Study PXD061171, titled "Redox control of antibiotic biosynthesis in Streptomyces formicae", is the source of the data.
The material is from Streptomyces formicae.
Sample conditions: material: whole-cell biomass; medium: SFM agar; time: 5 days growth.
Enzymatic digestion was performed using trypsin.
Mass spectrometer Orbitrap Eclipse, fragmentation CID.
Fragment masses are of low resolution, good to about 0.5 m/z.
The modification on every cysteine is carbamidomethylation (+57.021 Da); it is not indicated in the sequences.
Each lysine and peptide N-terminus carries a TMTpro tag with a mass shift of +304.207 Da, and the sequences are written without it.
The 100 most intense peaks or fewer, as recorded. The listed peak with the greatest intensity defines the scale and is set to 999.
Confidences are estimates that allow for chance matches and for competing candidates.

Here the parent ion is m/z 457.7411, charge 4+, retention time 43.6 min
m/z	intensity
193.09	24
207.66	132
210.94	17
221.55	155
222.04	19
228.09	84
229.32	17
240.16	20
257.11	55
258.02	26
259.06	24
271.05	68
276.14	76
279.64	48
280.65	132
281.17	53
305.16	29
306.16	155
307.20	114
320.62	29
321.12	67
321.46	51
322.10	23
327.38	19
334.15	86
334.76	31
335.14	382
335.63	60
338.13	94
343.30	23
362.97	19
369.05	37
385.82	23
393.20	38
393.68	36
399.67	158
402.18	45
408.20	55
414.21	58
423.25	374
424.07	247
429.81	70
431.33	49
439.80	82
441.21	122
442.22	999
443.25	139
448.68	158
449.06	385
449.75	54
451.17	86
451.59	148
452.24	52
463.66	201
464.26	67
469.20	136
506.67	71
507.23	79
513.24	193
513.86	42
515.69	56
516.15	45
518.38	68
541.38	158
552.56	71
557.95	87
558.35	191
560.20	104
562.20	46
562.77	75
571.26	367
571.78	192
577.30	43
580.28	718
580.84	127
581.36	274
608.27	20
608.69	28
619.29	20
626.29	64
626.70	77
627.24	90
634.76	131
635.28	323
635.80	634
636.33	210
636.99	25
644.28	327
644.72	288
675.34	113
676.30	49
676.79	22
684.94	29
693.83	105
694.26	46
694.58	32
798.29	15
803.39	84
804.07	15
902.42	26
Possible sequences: {"HVQEQVQDHFTR": "confident, 99%"}
Mods: only the fixed ones
Calculated mass: 1826.9348 Da
Error: +0.3 ppm
Matched intensity: 41%
Cleavages seen: 10 of 11
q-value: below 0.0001
Protein's organism: Streptomyces formicae
Labelled peaks:
b1(2+): 221.55
y2: 276.14
y4(2+): 280.65
b3(2+): 335.14
b4(2+): 399.67
y3: 423.25
b1: 442.22
b1+i: 443.25
y7(2+): 451.59
b6(2+) or a2: 513.24
b2: 541.38
y4: 560.20
y9(2+): 580.28
b8(2+): 635.28
y10(2+): 644.28
y5: 675.34
y5+i: 676.30
y11(2+): 693.83
y6: 803.39
y7: 902.42